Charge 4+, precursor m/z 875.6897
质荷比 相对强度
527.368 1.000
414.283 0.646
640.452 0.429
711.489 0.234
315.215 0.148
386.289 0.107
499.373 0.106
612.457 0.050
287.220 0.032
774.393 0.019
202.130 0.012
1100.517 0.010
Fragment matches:
386.289: a3
414.283: b3
Sequence: [iTRAQ4plex]-VLGAHILGPGAGEMVNEAALALEYGASC[Carbamidomethyl]EDIAR via the M+1 peak (prob. 0.30) or [iTRAQ4plex]-VLGAHILGPGAGEMVN[Deamidated]EAALALEYGASC[Carbamidomethyl]EDIAR (prob. 0.20)
The 1 Da shift has two readings: isotope or deamidation.

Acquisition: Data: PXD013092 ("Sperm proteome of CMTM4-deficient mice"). The biological source of the sample is Mus musculus. Conditions of this sample: material: sperm; itraq mix: Cmtm4 knockout and wild type. The enzyme used for digestion was trypsin. Source instrument: Q Exactive.